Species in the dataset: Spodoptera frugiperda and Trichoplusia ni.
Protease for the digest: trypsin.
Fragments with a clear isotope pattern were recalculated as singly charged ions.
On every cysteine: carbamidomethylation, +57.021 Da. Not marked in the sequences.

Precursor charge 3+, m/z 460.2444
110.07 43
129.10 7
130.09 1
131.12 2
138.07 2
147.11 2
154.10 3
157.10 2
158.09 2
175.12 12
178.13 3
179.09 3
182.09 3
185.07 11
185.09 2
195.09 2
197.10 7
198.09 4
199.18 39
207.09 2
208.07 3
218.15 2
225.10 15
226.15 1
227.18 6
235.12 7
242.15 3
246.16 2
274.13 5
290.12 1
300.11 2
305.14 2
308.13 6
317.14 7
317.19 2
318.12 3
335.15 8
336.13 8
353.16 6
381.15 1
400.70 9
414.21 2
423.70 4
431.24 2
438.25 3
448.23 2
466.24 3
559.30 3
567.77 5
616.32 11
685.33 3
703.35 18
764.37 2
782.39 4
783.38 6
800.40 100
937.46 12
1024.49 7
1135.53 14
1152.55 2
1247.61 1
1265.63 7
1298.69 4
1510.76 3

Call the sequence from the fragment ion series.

With m/z 460.2444 and charge 3+, the precursor has a neutral mass of 1377.711 Da.

y ladder, starting at 19.018 for water plus a proton, read from the C-terminus:
y1 175.12: +156.10 = R
y2 246.16: +71.04 = A
y3 317.19: +71.03 = A
y(n) 559.30: +242.11 = a gap (could be E + L/I, or N + Q, in either order)
y(n) 616.32: +57.02 = G
y(n) 703.35: +87.03 = S
y(n) 800.40: +97.05 = P
y(n) 937.46: +137.06 = H
y(n) 1024.49: +87.03 = S
y(n) 1152.55: +128.06 = Q
y(n) 1265.63: +113.08 = L/I
Going from the last y ion to the whole peptide (MH+): 113.09 = L/I

The steps fix LLQSHPSG{242.11}AAR, where a mass stands for residues that they leave open. I and L are not distinguished.

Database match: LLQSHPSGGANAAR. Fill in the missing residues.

242.11: GAN, 242.102 by calculation
Total: 1377.711 Da calculated, 1377.711 Da from the precursor.

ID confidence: 0.99
Fragment assignments:
110.07,Imm-H
157.10,int(PS-CO)
158.09,y1-NH3
175.12,y1
185.09,int(PS)
197.10,int(SH-CO)
199.18,a2
207.09,int(SH-H2O)
225.10,int(SH)
227.18,b2
235.12,int(HP)
242.15,int(LQ)
246.16,y2
317.19,y3
335.15,int(QSH-H2O)
353.16,int(QSH)
400.70,y9++
414.21,y4-NH3
466.24,int(LQSH)
559.30,y6
567.77,y12-H2O++
616.32,y7
685.33,y8-H2O
703.35,y8
782.39,y9-H2O
783.38,y9-NH3
800.40,y9
937.46,y10
1024.49,y11
1135.53,y12-NH3
1152.55,y12
1247.61,y13-H2O
1265.63,y13